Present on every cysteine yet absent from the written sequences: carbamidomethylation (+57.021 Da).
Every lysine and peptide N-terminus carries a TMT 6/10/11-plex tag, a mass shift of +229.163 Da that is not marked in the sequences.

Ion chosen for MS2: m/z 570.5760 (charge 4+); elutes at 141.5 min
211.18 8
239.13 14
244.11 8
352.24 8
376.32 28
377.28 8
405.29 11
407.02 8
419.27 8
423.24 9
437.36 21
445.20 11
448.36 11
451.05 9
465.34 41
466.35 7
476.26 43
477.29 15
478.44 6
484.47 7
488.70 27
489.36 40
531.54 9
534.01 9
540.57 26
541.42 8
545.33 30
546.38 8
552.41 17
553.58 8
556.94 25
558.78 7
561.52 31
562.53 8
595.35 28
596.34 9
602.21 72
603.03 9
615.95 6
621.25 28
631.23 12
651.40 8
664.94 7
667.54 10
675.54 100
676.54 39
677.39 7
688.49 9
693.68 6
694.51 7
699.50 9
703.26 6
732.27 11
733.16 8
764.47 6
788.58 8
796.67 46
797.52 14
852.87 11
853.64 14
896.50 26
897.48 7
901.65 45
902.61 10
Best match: EKDGEFSVLQLVGMLR
Est. probability: 95%
Modified residues: only the fixed ones; Calculated mass: 2278.2761 Da; Error: -0.5 ppm; Bond coverage: 6 of 15; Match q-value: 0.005; Species: Homo sapiens; Order taken from the database: E1-V8, M14-R16
Annotated peaks: 419.27 = y3, 476.26 = y4, 465.34 = y8++, 732.27 = b9++, 796.67 = b10++, 852.87 = b11++, 699.50 = b2-NH3, 688.49 = y6 or a2, 477.29 = y4 isotope

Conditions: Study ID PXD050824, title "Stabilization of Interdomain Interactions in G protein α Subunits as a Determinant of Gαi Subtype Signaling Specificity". In terms of species, the sample is from Homo sapiens. On-bead tryptic digestion of proximity-labeled proteins, TMT 11-plex labeling, high-pH reversed-phase fractionation into eight fractions; nanoLC C18 50 cm, Orbitrap Fusion with multinotch SPS-MS3 quantitation. Proteolytic enzyme: trypsin. Acquisition details: instrument Orbitrap Fusion, fragmentation CID. Expect fragment mass errors of up to 0.5 m/z.